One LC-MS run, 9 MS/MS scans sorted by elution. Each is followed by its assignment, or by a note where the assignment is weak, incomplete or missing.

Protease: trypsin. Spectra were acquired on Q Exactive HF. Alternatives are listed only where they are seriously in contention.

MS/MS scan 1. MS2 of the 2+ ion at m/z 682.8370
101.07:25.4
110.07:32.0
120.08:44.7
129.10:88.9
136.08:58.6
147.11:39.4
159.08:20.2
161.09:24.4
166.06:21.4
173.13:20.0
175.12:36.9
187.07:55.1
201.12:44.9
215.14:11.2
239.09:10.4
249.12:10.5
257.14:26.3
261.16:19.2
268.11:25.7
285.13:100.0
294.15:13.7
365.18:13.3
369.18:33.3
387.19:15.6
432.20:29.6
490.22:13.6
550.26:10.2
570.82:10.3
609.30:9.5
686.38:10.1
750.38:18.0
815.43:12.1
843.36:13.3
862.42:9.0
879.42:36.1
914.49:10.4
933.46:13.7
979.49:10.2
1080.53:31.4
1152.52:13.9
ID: GEVTVESINAAM(ox)K
Confidence: 0.90
Monoisotopic mass: 1363.6653 Da
Precursor mass error: -4.3 ppm
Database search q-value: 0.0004
Precursor neutral mass: 1363.659 Da
Residues the ladder does not order: G1-E2, V3-T4, S7-I8, N9-A10
Labelled peaks:
  147.11 y1
  294.15 y2
  365.18 y3
  550.26 y5
  750.38 y7
  879.42 y8
  187.07 b2
  387.19 b4
  129.10 y1-H2O
  686.38 y7-CH4SO
  815.43 y8-CH4SO
  914.49 y9-CH4SO
  369.18 b4-H2O
  159.08 a2

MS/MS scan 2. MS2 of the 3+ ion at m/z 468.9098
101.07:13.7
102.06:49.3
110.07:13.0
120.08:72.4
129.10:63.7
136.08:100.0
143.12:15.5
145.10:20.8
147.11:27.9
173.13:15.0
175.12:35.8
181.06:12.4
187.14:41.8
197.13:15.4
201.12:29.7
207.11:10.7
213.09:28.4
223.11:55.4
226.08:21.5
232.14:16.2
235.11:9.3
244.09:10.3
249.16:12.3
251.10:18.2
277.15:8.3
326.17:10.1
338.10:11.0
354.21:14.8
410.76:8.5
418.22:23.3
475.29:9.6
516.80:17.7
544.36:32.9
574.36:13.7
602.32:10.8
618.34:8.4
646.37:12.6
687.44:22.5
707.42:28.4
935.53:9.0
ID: ENEPDIYGAIKR
Confidence: 0.99
Monoisotopic mass: 1403.7045 Da
Precursor mass error: +2.2 ppm
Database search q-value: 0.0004
Precursor neutral mass: 1403.708 Da
Residues the ladder does not order: E1-N2, G8-K11
Labelled peaks:
  175.12 y1
  544.36 y5
  707.42 y6
  354.21 y6++
  410.76 y7++
  935.53 y8
  516.80 y9++
  244.09 b2
  226.08 b2-H2O
  102.06 a1
  326.17 int PDI
  136.08 immonium Y

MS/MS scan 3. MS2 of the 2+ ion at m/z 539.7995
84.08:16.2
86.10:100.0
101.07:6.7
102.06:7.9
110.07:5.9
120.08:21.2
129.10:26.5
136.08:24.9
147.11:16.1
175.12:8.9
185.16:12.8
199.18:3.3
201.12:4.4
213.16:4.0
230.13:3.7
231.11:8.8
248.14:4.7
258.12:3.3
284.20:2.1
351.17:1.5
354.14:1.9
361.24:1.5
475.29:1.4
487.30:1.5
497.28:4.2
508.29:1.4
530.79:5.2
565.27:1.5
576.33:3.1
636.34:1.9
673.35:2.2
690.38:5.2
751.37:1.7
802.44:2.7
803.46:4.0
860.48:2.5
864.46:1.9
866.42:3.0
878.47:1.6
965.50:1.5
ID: ISEYVAQLR
Confidence: 0.50
Precursor neutral mass: 1077.584 Da
Labelled peaks:
  175.12 y1
  487.30 y4
  878.47 y7
  965.50 y8
  201.12 b2
  530.79 parent-H2O++
  86.10 immonium L/I
  101.07 immonium Q
  102.06 immonium E
  136.08 immonium Y

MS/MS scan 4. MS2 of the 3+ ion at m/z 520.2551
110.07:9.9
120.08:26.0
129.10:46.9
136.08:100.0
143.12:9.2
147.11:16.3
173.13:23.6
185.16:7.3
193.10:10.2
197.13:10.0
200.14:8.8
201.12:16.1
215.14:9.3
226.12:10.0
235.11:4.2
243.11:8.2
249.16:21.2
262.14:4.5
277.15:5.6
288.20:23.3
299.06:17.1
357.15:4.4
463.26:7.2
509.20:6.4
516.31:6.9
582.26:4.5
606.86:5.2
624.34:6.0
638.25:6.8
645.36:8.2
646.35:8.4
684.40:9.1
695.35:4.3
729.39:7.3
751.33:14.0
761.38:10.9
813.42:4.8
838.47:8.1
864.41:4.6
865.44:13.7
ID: NQNPQIILESC(cam)DK
Confidence: 0.90
Monoisotopic mass: 1557.7457 Da
Precursor mass error: -1.4 ppm
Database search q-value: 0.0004
Precursor neutral mass: 1557.743 Da
Residues the ladder does not order: N1-Q2, P4-Q5, S10-C11
Labelled peaks:
  147.11 y1
  262.14 y2
  509.20 y4
  638.25 y5
  751.33 y6
  864.41 y7
  243.11 b2
  357.15 b3
  582.26 b5
  695.35 b6
  129.10 y1-H2O

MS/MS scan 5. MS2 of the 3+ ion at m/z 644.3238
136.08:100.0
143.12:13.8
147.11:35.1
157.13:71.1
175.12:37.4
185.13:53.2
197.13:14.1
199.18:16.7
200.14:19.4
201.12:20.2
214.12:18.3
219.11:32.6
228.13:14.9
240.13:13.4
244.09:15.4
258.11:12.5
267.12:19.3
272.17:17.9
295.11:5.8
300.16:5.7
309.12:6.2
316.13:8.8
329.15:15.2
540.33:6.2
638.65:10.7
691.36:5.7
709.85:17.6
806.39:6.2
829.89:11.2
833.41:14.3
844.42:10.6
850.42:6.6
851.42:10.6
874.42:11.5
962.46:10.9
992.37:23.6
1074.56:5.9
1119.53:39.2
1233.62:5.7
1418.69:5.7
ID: ALAQEWIANQDDAEKTK
Confidence: 0.90
Monoisotopic mass: 1929.9432 Da
Precursor mass error: +3.3 ppm
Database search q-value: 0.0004
Precursor neutral mass: 1929.950 Da
Residues the ladder does not order: A1-L2, A3-E5, W6-I7, A8-Q10, D12-T16
Labelled peaks:
  147.11 y1
  691.36 y6
  806.39 y7
  1119.53 y10
  1418.69 y12
  709.85 y12++
  185.13 b2
  829.89 y14-NH3++
  157.13 a2
  638.65 parent-NH3+++
  329.15 int AQE

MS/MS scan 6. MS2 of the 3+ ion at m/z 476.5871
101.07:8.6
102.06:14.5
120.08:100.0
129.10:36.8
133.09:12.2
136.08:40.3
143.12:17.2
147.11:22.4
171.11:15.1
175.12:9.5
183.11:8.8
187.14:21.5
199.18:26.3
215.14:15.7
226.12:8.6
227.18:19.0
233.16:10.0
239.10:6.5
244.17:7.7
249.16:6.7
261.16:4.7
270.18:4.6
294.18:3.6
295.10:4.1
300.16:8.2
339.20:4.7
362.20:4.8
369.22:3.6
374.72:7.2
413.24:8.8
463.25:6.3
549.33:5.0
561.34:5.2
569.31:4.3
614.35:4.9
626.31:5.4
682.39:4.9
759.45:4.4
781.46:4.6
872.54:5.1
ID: IIADIFEYTSQK
Confidence: 0.99
Monoisotopic mass: 1426.7344 Da
Precursor mass error: +3.5 ppm
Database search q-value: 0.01
Precursor neutral mass: 1426.739 Da
Residues the ladder does not order: A3-D4, I5-E7, S10-Q11
Labelled peaks:
  147.11 y1
  362.20 y3
  463.25 y4
  626.31 y5
  227.18 b2
  413.24 b4
  129.10 y1-H2O
  199.18 a2
  233.16 int IF-CO
  261.16 int IF
  300.16 int IAD
  101.07 immonium Q
  102.06 immonium E
  120.08 immonium F
  136.08 immonium Y

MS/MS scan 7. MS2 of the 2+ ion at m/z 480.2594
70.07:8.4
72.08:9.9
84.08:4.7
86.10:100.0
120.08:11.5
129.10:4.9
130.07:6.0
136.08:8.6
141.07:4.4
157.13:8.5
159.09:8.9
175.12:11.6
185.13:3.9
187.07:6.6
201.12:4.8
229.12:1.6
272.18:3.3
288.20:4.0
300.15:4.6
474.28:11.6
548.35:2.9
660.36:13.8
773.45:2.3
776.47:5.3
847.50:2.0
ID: ADIWWLR
Confidence: 0.99
Monoisotopic mass: 958.5025 Da
Precursor mass error: +1.8 ppm
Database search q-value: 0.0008
Precursor neutral mass: 958.504 Da
Residues the ladder does not order: A1-D2
Labelled peaks:
  175.12 y1
  288.20 y2
  474.28 y3
  660.36 y4
  773.45 y5
  187.07 b2
  300.15 b3
  201.12 int DI-CO
  229.12 int DI
  86.10 immonium L/I
  159.09 immonium W

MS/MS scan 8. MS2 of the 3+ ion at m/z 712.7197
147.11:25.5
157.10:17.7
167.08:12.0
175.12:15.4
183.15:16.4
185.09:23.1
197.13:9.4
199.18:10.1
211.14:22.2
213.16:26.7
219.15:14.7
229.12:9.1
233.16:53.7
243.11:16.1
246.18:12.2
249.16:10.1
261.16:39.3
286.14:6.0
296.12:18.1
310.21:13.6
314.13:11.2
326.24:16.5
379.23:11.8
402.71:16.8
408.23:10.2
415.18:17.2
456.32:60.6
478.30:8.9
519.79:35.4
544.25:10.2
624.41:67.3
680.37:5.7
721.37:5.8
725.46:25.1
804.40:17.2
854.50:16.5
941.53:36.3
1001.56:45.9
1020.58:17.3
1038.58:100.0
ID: IFFANQTYLPSETPAPLVK
Confidence: 0.99
Monoisotopic mass: 2135.1303 Da
Precursor mass error: +3.3 ppm
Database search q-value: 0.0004
Precursor neutral mass: 2135.137 Da
Residues the ladder does not order: I1-F2, A4-Q6, T7-L9, P14-A15, P16-L17
Labelled peaks:
  147.11 y1
  246.18 y2
  456.32 y4
  624.41 y6
  725.46 y7
  854.50 y8
  941.53 y9
  1038.58 y10
  519.79 y10++
  261.16 b2
  408.23 b3
  721.37 b6
  1020.58 y10-H2O
  804.40 b7-H2O
  233.16 a2
  157.10 int PS-CO
  167.08 int PS-H2O
  183.15 int LP-CO
  185.09 int PS
  211.14 int LP
  213.16 int LV
  243.11 int NQ
  296.12 int PSE-H2O
  310.21 int PLV
  314.13 int PSE
  379.23 int PAPL
  415.18 int PSET
  478.30 int PAPLV

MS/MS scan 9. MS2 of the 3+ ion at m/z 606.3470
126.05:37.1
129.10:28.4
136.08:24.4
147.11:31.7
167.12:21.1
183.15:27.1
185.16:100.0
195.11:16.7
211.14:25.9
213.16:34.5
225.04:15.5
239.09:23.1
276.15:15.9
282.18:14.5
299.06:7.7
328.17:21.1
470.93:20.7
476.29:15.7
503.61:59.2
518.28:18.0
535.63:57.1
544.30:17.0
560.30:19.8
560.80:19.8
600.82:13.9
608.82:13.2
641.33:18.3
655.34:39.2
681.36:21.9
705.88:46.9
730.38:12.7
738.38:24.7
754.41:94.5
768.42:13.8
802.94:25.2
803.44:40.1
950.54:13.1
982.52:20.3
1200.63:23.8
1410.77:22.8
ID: LVPPPLAFDVLHEIEK
Confidence: 0.99
Monoisotopic mass: 1816.0135 Da
Precursor mass error: +3.1 ppm
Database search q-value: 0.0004
Precursor neutral mass: 1816.019 Da
Residues the ladder does not order: L1-V2, P5-L6, A7-F8, E13-I14
Labelled peaks:
  147.11 y1
  276.15 y2
  518.28 y4
  655.34 y5
  328.17 y5++
  768.42 y6
  982.52 y8
  1200.63 y10
  600.82 y10++
  1410.77 y12
  705.88 y12++
  754.41 y13++
  802.94 y14++
  535.63 y14+++
  213.16 b2
  950.54 b9
  129.10 y1-H2O
  185.16 a2
  167.12 int PP-CO
  183.15 int PL-CO
  195.11 int PP
  211.14 int PL
  282.18 int PLA
  476.29 int PPPLA
  641.33 int PPLAFD
  803.44 y14++ isotope